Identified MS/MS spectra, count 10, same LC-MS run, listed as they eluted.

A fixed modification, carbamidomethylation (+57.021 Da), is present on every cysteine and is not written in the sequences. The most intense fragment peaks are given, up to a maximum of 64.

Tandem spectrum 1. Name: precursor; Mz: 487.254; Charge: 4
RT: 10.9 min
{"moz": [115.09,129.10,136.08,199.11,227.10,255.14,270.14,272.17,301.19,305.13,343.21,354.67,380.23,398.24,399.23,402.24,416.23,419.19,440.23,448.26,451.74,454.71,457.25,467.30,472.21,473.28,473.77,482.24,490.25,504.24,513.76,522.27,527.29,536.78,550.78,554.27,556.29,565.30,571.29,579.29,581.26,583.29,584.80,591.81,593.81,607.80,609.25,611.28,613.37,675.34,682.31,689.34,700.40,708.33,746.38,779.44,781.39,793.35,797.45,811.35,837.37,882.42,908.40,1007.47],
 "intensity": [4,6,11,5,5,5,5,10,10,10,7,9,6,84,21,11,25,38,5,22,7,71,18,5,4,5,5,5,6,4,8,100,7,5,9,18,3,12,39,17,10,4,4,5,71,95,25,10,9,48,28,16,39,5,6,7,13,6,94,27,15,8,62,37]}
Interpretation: AAPESSAHVEAVPSSKPPGK
Posterior probability: 0.90
Elemental formula: C84H136N24O29 | Explained intensity: 23% | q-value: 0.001 | Order not fixed by the main ion series: P3-V12, S15-K16, P18-K20
What each peak is: a2 115.09; y1-H2O 129.10; y3 301.19; y4-H2O 380.23; y4 398.24; y8^2+ 399.23; y18^4+ 451.74; int(PESSA) 472.21; y6 613.37; y7 700.40; y8-H2O 779.44; y8 797.45

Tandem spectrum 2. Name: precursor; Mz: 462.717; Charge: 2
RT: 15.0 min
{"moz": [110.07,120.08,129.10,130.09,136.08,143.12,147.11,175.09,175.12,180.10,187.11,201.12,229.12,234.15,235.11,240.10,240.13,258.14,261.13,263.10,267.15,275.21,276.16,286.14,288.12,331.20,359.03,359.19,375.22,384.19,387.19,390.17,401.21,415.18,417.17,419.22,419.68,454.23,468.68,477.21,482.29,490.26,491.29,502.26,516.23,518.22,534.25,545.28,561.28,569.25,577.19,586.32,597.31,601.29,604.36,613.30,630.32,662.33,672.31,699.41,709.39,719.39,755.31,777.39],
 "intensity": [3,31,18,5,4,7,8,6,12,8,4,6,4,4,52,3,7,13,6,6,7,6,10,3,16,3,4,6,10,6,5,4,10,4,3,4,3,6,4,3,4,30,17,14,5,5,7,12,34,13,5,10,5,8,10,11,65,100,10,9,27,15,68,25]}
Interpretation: DFTADVEK
Posterior probability: 0.99
Elemental formula: C40H61N9O16 | Explained intensity: 41% | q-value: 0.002 | Order not fixed by the main ion series: D1-F2
What each peak is: immonium F 120.08; y1-H2O 129.10; y1-NH3 130.09; y1 147.11; a2 235.11; y2-H2O 258.14; b2 263.10; y2 276.16; int(ADV) 286.14; int(TAD) 288.12; y3 375.22; int(TADV) 387.19; int(ADVE) 415.18; y4 490.26; y5 561.28; y6 662.33

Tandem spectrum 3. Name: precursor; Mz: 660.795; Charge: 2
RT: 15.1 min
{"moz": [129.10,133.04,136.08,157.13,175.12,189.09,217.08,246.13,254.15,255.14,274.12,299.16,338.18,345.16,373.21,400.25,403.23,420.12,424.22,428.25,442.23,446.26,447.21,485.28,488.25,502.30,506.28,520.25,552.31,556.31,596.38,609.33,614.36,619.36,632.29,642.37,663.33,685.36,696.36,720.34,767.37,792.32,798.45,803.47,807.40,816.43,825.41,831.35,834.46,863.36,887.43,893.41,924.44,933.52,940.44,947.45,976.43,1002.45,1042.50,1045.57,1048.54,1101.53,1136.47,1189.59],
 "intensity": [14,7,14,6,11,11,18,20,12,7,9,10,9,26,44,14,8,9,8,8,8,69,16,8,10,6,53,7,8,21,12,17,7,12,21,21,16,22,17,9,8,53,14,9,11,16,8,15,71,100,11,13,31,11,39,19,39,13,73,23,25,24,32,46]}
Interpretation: ALCLACGSDPEK
Posterior probability: 0.99
Elemental formula: C53H89N15O20S2 | Explained intensity: 26% | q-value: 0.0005 | Order not fixed by the main ion series: A1-L2, G7-D9, P10-K12
What each peak is: y1-H2O 129.10; immonium C(cam) 133.04; a2 157.13; b3 345.16; y3 373.21; int(CGSD) 420.12; y6 632.29; y7 792.32; y8 863.36; y9 976.43; y10 1136.47

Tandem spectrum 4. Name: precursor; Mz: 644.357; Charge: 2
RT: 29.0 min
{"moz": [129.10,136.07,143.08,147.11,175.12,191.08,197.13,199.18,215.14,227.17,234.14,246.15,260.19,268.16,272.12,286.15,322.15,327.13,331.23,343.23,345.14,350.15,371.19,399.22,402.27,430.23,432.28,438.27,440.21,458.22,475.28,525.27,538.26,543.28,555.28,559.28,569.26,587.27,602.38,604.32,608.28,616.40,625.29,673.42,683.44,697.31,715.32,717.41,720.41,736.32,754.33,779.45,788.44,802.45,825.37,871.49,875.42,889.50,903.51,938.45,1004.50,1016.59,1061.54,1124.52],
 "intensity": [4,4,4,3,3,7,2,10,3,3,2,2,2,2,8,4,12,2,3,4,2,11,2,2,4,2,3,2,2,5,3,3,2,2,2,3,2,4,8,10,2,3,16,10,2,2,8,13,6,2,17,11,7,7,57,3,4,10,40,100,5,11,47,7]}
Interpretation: LLGDTAIEQISK
Posterior probability: 0.99
Elemental formula: C56H98N14O20 | Explained intensity: 23% | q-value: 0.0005 | Order not fixed by the main ion series: Q9-I10
What each peak is: y1-H2O 129.10; y1 147.11; a2 199.18; b2 227.17; y2 234.14; int(GDTA) 345.14; int(IEQ) 371.19; b4 399.22; y4 475.28; y5 604.32; y6 717.41; y7 788.44; y8-H2O 871.49; y8 889.50; y9 1004.50; y10 1061.54

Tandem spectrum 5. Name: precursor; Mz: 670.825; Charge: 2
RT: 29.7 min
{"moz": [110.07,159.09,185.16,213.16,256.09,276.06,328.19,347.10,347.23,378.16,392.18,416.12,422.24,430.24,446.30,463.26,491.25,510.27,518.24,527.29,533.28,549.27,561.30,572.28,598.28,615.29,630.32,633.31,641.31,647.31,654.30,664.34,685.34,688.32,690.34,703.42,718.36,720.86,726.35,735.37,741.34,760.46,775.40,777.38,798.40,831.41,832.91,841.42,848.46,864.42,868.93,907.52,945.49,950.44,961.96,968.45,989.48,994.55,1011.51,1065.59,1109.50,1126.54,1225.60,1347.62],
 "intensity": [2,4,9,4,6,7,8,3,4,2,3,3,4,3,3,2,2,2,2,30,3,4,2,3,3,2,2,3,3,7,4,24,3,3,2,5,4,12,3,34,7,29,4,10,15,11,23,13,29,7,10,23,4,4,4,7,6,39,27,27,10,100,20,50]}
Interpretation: DCASFGGSLVLSK
Posterior probability: 0.99
Elemental formula: C57H93N15O20S | Explained intensity: 23% | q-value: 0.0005 | Order not fixed by the main ion series: G7-L9, L11-K13
What each peak is: b2 276.06; b3 347.10; y3 347.23; b4-H2O 416.12; y4 446.30; y7 703.42; y8 760.46; y9 907.52; y10 994.55; y11 1065.59; y12 1225.60

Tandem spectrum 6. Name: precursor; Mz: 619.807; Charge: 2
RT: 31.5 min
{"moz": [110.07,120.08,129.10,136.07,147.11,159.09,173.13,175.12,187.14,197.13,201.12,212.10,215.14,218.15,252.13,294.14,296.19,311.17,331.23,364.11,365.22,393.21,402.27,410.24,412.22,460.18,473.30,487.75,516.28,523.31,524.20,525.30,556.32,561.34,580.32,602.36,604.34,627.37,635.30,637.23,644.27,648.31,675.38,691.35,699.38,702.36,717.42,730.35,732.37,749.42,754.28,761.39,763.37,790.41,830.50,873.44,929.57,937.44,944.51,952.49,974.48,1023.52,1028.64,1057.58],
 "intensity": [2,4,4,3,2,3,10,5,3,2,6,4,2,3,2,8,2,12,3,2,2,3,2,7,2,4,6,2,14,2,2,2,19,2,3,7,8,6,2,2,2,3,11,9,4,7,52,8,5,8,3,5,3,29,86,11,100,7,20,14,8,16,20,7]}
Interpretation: SLTM[Oxidation]DAMAALAK
Posterior probability: 0.90
Elemental formula: C51H91N13O18S2 | Explained intensity: 18% | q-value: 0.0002 | Order not fixed by the main ion series: S1-L2
What each peak is: y1-H2O 129.10; y1 147.11; a2 173.13; b2 201.12; y2 218.15; y3 331.23; y4 402.27; y5 473.30; y6 604.34; y7 675.38; y8 790.41; y9-CH4SO 873.44; y9 937.44; y10-CH4SO 974.48

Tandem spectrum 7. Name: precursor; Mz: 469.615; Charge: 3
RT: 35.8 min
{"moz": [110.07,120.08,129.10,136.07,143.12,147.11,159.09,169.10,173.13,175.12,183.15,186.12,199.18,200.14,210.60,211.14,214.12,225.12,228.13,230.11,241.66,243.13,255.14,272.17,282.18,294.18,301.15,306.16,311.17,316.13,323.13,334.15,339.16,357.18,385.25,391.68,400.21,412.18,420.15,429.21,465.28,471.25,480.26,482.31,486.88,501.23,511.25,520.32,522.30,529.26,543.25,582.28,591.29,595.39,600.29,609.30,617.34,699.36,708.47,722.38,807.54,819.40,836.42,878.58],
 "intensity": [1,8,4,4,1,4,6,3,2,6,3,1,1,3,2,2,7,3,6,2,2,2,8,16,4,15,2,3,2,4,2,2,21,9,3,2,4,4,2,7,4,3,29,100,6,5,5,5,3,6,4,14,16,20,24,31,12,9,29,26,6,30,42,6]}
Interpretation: VAETQAVIIPIPR
Posterior probability: 0.99
Elemental formula: C64H111N17O18 | Explained intensity: 44% | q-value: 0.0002 | Order not fixed by the main ion series: V1-Q5
What each peak is: a2 143.12; y1 175.12; int(IP-CO) 183.15; int(IP) 211.14; int(TQ) 230.11; y4^2+ 241.66; y2-NH3 255.14; y2 272.17; int(TQA) 301.15; y3 385.25; int(TQAV) 400.21; y4-NH3 465.28; y4 482.31; b5-H2O 511.25; b5 529.26; b6-H2O 582.28; y5 595.39; b6 600.29; b7 699.36; y6 708.47; y7 807.54; y8 878.58

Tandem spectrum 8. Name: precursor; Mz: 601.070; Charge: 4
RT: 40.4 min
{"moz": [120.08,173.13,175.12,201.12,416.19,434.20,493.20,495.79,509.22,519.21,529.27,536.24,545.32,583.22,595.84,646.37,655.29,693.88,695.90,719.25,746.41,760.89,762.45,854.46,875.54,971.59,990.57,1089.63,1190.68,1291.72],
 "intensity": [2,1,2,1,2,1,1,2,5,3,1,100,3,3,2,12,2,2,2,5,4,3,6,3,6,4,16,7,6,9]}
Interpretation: FGTQIFSETVTTVDLSKRPFK
Posterior probability: 0.90
Elemental formula: C110H173N27O33 | Explained intensity: 39% | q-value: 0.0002 | Order not fixed by the main ion series: F1-Q4, I5-F6, S7-E8, S16-K21
What each peak is: immonium F 120.08; b4-H2O 416.19; b4 434.20; y8^2+ 495.79; b5-H2O 529.27; y9^2+ 545.32; y10^2+ 595.84; y11^2+ 646.37; y12^2+ 695.90; y13^2+ 746.41; y6 762.45; y15^2+ 854.46; y7 875.54; y8 990.57; y9 1089.63; y10 1190.68; y11 1291.72

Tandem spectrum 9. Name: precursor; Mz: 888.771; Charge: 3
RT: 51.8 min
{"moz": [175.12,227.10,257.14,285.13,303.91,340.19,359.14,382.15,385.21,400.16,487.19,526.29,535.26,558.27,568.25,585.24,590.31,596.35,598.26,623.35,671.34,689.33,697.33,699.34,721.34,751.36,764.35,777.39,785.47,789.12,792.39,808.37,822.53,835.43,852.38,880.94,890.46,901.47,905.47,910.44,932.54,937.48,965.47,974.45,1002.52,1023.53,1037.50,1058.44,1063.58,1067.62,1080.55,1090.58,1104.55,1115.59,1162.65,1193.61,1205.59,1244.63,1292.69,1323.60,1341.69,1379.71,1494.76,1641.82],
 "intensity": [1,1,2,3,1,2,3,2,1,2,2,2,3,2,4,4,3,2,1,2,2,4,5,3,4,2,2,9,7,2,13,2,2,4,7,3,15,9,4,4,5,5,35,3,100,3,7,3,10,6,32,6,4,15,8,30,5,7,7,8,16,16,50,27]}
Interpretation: KGDAVAM[Oxidation]YLPM[Oxidation]NPELPIAMLACAR
Posterior probability: 0.99
Elemental formula: C115H190N30O34S4 | Explained intensity: 36% | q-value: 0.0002 | Order not fixed by the main ion series: K1-M7, Y8-L9, P10-N12, P13-L15, L20-A23
What each peak is: y1 175.12; int(PEL) 340.19; int(PM[Oxidation]N) 359.14; y5 590.31; b7 689.33; y6 721.34; y7 792.39; y8 905.47; a9 937.48; b9 965.47; y9 1002.52; b12 1323.60; y12 1341.69

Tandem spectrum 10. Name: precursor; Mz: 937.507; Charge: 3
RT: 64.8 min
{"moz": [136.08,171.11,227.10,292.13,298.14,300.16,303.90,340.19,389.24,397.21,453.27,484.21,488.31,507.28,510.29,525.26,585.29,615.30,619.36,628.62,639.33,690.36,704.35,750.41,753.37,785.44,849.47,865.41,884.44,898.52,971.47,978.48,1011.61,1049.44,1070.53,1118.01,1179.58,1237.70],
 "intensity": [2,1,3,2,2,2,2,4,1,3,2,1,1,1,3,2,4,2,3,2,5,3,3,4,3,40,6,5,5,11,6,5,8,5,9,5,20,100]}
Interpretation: GIESVEGVEAVIYQVPEILPAEVLEK
Posterior probability: 0.90
Elemental formula: C128H208N28O42 | Explained intensity: 75% | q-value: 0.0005 | Order not fixed by the main ion series: G1-I2, S4-E6, G7-A10, I12-V15, P16-E17, P20-E22, L24-K26
What each peak is: immonium Y 136.08; b2 171.11; int(PE) 227.10; int(YQ) 292.13; int(PAE) 298.14; b3 300.16; int(PEI) 340.19; y3 389.24; int(PAEV) 397.21; int(PEIL) 453.27; y4 488.31; int(PAEVL) 510.29; b6 615.30; y11^2+ 619.36; int(PAEVLE) 639.33; b8-H2O 753.37; y7 785.44; y8 898.52; b10 971.47; y9 1011.61; b11 1070.53; y11 1237.70

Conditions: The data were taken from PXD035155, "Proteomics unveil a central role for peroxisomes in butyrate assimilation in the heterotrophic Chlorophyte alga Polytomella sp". This sample is of Polytomella sp. SAG 198.80 origin. The peptides come from proteins digested with trypsin. The mass spectrometer used for acquisition was Q Exactive HF.